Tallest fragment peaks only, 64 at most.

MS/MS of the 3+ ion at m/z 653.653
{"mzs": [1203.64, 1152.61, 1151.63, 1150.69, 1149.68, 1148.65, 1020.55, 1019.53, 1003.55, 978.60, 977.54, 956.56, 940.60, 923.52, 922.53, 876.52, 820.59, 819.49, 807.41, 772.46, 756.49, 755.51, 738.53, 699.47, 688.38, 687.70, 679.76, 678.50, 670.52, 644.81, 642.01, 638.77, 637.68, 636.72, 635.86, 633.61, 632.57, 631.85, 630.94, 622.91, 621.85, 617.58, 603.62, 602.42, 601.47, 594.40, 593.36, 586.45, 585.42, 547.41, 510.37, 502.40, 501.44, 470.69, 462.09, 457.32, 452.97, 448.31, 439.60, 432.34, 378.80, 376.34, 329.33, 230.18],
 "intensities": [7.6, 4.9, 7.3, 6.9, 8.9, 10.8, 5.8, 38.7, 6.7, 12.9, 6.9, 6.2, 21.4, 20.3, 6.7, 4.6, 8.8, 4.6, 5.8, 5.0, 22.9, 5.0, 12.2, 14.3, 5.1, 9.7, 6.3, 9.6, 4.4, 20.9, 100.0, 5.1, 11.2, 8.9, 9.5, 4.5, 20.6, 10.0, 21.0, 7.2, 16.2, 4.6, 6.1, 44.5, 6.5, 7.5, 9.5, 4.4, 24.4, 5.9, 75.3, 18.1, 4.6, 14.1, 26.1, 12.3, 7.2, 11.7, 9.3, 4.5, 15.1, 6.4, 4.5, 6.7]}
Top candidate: (+229.16)-QVQNGPSPDEM(+15.99)DIQR (confident, 99%)
Modifications: a TMT 6/10/11-plex tag on the N-terminus and oxidation on M11
Share of listed intensity explained: 53%
Backbone bonds with an ion: 8 of 14
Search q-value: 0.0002
Protein: Ena/VASP-like protein (EVL, Q9UI08)
Position in protein: 124-138
Explained peaks: {"y8(2+)": 510.37, "y10(2+)": 602.42, "y8": 1019.53, "y7(2+) or b7-H2O(2+)": 462.09, "b3": 585.42, "b5": 756.49, "b7": 940.60, "y11(2+)": 630.94, "b10-H2O(2+)": 632.57, "b7-NH3": 923.52, "y11-H2O(2+)": 621.85, "b5(2+)": 378.80, "b4": 699.47, "b7(2+)": 470.69, "b2": 457.32, "b5-H2O": 738.53, "y12(2+)": 687.70, "y5": 678.50, "y10-H2O(2+)": 593.36, "y10": 1203.64, "y6": 807.41, "b12(2+)": 772.46, "b3 13C": 586.45}

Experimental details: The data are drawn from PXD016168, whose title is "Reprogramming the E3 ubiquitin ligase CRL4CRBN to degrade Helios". The biological material was derived from Homo sapiens. Sample details: run type: fraction series; strain: Jurkat; material: cells; health: T-cell acute lymphoblastic leukemia cell line; time: 4 hours; tmt channels: vehicle (DMSO) x3, ALV1 1 µM, ALV2 1 µM; fraction: 16. Peptides were generated by digestion with trypsin. Fragmentation was carried out by CID, with Orbitrap Fusion Lumos as the instrument. Fragments were measured at unit resolution, so match them within 0.5 m/z.